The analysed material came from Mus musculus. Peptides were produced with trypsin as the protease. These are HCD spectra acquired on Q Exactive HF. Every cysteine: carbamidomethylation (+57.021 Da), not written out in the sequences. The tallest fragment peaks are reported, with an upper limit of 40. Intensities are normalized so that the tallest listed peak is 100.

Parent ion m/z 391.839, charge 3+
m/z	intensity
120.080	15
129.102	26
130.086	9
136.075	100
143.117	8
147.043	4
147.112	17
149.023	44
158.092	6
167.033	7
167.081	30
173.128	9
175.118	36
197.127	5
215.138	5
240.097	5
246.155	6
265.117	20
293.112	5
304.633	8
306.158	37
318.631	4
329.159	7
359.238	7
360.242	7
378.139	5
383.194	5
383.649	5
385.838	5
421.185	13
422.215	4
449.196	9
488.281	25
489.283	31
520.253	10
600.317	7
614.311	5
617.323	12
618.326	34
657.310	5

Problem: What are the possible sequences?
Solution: QMQEHVDMR
P(correct): 99%

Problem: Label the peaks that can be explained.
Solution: 158.092 y1-NH3+, 175.118 y1+, 306.158 y2+, 318.631 b5-H2O++, 329.159 y5++, 385.838 precursor-H2O+++, 421.185 y3+, 449.196 y7-NH3++, 520.253 y4+, 657.310 y5+

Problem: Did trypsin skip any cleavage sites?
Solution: No.

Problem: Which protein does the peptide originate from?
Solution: Collagen alpha-1(VI) chain (Col6a1, Q04857), residues 668 to 676.